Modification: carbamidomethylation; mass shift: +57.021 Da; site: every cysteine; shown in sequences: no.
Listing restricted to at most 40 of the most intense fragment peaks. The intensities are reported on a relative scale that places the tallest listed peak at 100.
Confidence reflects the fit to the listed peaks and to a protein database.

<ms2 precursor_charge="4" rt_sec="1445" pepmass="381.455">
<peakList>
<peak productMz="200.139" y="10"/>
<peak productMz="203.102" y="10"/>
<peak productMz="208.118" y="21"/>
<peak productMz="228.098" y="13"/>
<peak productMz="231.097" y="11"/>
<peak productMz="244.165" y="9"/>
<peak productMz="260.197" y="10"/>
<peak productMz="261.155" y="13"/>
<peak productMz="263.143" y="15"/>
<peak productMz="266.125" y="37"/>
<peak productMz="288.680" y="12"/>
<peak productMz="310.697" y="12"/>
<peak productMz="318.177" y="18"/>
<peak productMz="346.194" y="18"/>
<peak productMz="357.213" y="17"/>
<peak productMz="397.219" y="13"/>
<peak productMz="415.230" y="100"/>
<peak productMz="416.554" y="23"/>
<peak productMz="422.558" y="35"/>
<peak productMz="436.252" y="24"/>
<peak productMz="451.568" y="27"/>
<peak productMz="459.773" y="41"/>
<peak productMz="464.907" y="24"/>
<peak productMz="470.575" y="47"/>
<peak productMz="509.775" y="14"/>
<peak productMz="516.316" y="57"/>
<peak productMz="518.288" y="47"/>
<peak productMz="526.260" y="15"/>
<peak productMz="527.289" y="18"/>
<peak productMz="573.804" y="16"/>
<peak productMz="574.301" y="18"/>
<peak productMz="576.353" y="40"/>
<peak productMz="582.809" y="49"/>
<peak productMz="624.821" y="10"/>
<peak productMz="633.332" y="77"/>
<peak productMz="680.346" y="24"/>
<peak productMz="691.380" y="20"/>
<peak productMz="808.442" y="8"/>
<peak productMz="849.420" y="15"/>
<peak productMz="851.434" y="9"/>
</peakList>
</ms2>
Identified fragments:
| m/z | ion |
|---|---|
| 415.230 | y5 |
| 633.332 | y12 2+ |
| 582.809 | y11 2+ |
| 470.575 | y14 3+ |
| 518.288 | y10 2+ |
| 266.125 | int(HQ) |
| 422.558 | y12 3+ |
| 451.568 | y13 3+ |
| 680.346 | y7 |
| 208.118 | y5 2+ |
| 318.177 | y4 |
| 574.301 | y11-NH3 2+ |
| 573.804 | y11-H2O 2+ |
| 526.260 | y6-NH3 |
| 509.775 | y10-NH3 2+ |
| 261.155 | y3 |
| 231.097 | int(TE) |
| 624.821 | y12-NH3 2+ |
| 203.102 | int(TE-CO) |
| 808.442 | y8 |
Top candidate: IGSTENLKHQPGGGK (very high, 99%)
Modified residues: none; Chemical formula: C64H107N21O22; Monoisotopic mass: 1521.7900 Da; Explained intensity: 60%; Cleavages seen: 10 of 14; Protein match: Microtubule-associated protein tau (MAPT, P10636); Residues: 577-591; Taxon: Homo sapiens; Measured neutral mass: 1521.791 Da

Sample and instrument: Sample species: Homo sapiens. Peptides were generated by digestion with trypsin. Instrument: Orbitrap Exploris 480, HCD.